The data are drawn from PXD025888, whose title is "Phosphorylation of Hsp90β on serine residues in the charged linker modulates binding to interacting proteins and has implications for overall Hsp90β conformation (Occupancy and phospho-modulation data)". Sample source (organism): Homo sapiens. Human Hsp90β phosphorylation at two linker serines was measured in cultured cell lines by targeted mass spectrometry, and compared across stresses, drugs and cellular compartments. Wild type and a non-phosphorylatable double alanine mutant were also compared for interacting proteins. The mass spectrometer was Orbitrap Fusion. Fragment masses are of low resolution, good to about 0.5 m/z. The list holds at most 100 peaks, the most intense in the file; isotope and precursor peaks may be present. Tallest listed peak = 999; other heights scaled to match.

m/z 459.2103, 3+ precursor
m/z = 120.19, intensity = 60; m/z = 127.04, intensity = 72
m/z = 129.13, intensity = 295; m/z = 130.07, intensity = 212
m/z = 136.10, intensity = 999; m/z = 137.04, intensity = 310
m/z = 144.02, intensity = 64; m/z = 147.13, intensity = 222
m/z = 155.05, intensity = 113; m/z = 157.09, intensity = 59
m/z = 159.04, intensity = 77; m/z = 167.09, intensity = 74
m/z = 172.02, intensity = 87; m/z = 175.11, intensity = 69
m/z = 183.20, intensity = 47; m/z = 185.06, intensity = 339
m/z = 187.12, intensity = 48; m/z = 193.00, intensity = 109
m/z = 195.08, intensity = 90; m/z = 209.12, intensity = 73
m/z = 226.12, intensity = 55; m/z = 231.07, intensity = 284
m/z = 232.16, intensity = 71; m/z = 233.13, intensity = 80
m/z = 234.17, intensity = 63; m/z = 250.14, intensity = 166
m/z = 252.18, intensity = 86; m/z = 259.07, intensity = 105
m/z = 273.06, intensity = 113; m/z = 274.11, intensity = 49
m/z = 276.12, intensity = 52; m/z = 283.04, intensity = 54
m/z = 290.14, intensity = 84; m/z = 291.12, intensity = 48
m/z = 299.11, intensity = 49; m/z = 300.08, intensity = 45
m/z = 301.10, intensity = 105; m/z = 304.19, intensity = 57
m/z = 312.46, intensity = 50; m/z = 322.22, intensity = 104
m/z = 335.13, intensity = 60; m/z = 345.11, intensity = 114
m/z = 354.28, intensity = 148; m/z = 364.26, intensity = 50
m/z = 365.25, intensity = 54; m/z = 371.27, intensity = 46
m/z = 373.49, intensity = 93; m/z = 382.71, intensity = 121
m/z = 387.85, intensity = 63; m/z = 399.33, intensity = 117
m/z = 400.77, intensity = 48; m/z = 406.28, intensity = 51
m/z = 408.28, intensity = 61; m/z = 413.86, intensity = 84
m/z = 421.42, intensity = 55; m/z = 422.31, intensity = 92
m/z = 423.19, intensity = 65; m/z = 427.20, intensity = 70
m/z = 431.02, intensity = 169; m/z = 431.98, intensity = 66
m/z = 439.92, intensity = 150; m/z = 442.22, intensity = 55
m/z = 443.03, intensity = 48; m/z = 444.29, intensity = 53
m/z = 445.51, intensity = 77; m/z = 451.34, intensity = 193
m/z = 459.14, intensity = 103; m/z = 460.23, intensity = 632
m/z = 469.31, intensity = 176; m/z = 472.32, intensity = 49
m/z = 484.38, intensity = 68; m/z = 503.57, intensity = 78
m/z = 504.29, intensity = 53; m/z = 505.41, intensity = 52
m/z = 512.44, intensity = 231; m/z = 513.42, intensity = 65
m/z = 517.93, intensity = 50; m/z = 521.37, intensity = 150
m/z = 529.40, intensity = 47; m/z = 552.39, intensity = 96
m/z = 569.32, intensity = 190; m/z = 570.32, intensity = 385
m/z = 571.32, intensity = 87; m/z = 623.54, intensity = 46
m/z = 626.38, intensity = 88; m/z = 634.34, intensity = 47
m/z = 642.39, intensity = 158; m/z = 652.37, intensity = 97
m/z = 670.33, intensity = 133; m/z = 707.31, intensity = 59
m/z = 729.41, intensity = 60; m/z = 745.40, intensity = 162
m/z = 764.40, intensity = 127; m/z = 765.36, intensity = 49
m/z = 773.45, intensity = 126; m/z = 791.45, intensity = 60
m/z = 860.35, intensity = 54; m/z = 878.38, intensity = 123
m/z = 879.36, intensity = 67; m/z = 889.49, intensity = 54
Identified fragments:
y1 +R[+10.0083] 185.06
y2 +H 322.22
y3 +F 469.31
y4 +T 570.32
y5 +H 707.31
y5^2 354.28
y6 +G 764.40
y6^2 382.71
y7 +N 878.38
y7^2 439.92
y8^2 +Y 521.37
b2 +NG 172.02
y1-H2O 167.09
y2-H2O 304.19
y8-H2O^2 512.44
b2-NH3 155.05
imm. F 120.19
imm. Y 136.10
y4+i 571.32
y6+i 765.36
y7+i 879.36
Best match: NGYYNGHTFHR[+10.0083]
Confidence: almost certain, 99%
Next best: none in contention
Theoretical neutral mass: 1374.6093 Da
Precursor error: -0.2 ppm
Matched intensity: 33%
Protein: Peptidylprolyl isomerase domain and WD repeat-containing protein 1 (PPWD1, Q96BP3)
Protein positions: 525-535
Protein's organism: Homo sapiens
Order taken from the database: N1-G2